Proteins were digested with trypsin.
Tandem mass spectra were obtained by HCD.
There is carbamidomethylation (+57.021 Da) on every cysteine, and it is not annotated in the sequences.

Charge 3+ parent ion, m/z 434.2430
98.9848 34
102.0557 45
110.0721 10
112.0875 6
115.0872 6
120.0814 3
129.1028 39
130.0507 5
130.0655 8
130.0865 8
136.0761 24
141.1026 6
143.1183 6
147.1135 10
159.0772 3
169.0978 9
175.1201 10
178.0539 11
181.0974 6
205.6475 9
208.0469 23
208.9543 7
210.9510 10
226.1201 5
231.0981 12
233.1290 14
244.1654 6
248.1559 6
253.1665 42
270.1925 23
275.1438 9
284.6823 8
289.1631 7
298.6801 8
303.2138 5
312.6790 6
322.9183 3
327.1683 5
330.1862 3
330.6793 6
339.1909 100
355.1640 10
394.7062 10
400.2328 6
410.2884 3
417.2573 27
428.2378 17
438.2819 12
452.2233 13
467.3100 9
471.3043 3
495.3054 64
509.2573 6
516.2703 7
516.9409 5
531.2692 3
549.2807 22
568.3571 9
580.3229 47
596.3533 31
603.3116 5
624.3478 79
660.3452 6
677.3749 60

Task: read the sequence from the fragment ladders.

A neutral mass of 1299.707 Da follows from the precursor at m/z 434.2430 with charge 3+.

For the y series, read from the C-terminus and start from water plus a proton (19.018):
y1 147.1135: +128.0957 = K
y2 303.2138: +156.1003 = R
y3 417.2573: +114.0435 = N
y4 580.3229: +163.0656 = Y
y5 677.3749: +97.0520 = P
What remains between the final y ion and the whole peptide (MH+)? 623.34 = a stretch of undetermined residues

b ladder, starting at 1.007 for a proton, read from the N-terminus:
b2 270.1925: +269.1852 = tentatively L/I + R, order unknown
b4 438.2819: +168.0894 = tentatively A + P, order unknown
b5 495.3054: +57.0235 = G
b6 624.3478: +129.0424 = E

Sequence with mass gaps: <gap 269.1852><gap 168.0894>GEPYNRK.

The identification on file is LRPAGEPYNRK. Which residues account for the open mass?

269.1852: LR, 269.185 by calculation
168.0894: PA, 168.090 by calculation
The peptide's calculated mass is 1299.705 Da.

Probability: 99%
Marked peaks: 102.0557 -> imm(E), 112.0875 -> imm(R-NH3), 129.1028 -> y(1)-H2O, 130.0865 -> y(1)-NH3, 136.0761 -> imm(Y), 141.1026 -> PA-CO internal, 147.1135 -> y(1), 169.0978 -> PA internal, 175.1201 -> b(3)-H2O++, 226.1201 -> PAG internal, 248.1559 -> b(5)++, 253.1665 -> b(2)-NH3, 270.1925 -> b(2), 303.2138 -> y(2), 312.6790 -> b(6)++, 330.6793 -> y(5)-NH3++, 339.1909 -> y(5)++, 355.1640 -> PAGE internal, 394.7062 -> y(6)-H2O++, 400.2328 -> y(3)-NH3, 410.2884 -> a(4), 417.2573 -> y(3), 428.2378 -> p-H2O+++, 438.2819 -> b(4), 467.3100 -> a(5), 495.3054 -> b(5), 516.2703 -> y(9)++, 531.2692 -> PYNR internal, 580.3229 -> y(4), 596.3533 -> a(6), 624.3478 -> b(6), 660.3452 -> y(5)-NH3, 677.3749 -> y(5)